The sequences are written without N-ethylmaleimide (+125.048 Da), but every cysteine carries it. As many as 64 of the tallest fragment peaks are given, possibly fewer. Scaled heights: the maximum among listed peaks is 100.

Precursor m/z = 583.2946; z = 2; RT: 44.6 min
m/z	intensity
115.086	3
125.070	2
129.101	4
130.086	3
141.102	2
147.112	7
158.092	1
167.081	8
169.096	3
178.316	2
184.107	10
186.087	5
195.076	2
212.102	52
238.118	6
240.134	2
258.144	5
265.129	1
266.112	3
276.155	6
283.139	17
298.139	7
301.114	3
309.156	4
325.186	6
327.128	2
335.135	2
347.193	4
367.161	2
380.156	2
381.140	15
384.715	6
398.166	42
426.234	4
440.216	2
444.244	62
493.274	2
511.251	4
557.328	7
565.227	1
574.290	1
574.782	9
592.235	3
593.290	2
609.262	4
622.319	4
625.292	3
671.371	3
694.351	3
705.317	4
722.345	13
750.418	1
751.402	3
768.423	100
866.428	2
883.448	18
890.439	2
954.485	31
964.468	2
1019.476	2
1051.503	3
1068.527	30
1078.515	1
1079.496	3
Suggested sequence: PNADPNLPAEK (confidence 0.99)
Monoisotopic mass: 1164.5775 Da
Precursor mass error: -2.4 ppm
Explained intensity: 92%
Measured neutral mass: 1164.575 Da
Peptide ends: one end was not made by the enzyme
Fragment matches:
129.10,y1-H2O
130.09,y1-NH3
141.10,int PA-CO
147.11,y1
158.09,int NA-CO
169.10,int PA
184.11,a2
186.09,int NA
195.08,b2-NH3
212.10,b2
258.14,y2-H2O
265.13,b3-H2O
266.11,b3-NH3
276.16,y2
283.14,b3
298.14,int PAE
301.11,int NAD
325.19,int PNL
327.13,int DPN
347.19,y3
380.16,b4-H2O
381.14,b4-NH3
384.72,y7++
398.17,b4
426.23,y4-H2O
440.22,int DPNL
444.24,y4
493.27,int PNLPA
557.33,y5
574.29,precursor-H2O++
574.78,precursor-NH3++
592.24,b6-NH3
609.26,b6
622.32,int PNLPAE
671.37,y6
694.35,a7
705.32,b7-NH3
722.35,b7
750.42,y7-H2O
751.40,y7-NH3
768.42,y7
866.43,y8-NH3
883.45,y8
890.44,b9
954.49,y9
1019.48,b10
1051.50,y10-NH3
1068.53,y10

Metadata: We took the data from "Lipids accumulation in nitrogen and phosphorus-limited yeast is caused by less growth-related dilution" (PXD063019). Species in the dataset: Yarrowia lipolytica and Rhodotorula toruloides. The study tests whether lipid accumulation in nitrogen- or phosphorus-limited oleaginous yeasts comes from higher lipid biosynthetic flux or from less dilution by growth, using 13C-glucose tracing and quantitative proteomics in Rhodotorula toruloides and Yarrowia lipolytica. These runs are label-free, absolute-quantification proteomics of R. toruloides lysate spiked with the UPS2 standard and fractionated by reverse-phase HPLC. Sample details: strain: IFO0880; material: cells; method: label-free data-dependent acquisition, Orbitrap Fusion Lumos. The proteins underwent trypsin digestion. Which fragmentation method? HCD.